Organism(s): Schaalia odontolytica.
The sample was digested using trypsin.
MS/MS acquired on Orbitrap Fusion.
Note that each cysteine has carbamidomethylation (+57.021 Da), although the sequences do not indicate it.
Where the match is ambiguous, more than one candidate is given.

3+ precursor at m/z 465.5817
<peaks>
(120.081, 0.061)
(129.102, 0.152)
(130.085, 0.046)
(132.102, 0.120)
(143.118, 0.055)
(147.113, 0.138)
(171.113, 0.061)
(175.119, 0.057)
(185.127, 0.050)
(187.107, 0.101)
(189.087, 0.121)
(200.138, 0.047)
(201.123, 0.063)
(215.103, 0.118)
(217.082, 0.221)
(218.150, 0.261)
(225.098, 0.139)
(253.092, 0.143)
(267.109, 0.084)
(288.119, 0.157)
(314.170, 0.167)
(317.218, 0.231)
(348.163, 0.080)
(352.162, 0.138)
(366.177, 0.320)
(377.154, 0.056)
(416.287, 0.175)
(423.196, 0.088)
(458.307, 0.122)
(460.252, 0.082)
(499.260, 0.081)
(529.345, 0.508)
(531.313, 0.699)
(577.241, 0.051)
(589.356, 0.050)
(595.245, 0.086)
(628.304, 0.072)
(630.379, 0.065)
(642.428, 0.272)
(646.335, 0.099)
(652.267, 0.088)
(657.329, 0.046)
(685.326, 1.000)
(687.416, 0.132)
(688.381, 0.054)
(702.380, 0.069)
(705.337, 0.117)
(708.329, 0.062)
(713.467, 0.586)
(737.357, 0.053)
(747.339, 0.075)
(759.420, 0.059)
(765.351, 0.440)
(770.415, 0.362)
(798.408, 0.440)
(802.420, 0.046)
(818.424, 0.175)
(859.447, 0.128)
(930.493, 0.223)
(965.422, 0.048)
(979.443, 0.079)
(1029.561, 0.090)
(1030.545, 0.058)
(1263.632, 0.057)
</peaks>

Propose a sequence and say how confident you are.
IN(+0.98)HVAGDGVDVVAK (0.95)

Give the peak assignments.
129.10 is y1-18, 130.09 is y1-17, 147.11 is y1, 200.14 is y2-18, 201.12 is a2, 218.15 is y2, 314.17 is int. VDV, 317.22 is y3, 348.16 is b3-18, 352.16 is int. N(+0.98)HV, 366.18 is b3, 416.29 is y4, 423.20 is int. N(+0.98)HVA, 531.31 is y5, 630.38 is y6, 708.33 is b7, 737.36 is a8, 747.34 is b8-18, 765.35 is b8, 802.42 is y8, 859.45 is y9, 930.49 is y10, 979.44 is b10, 1029.56 is y11, 1263.63 is y13-18

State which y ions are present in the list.
y1, y2, y3, y4, y5, y6, y8, y9, y10 and y11.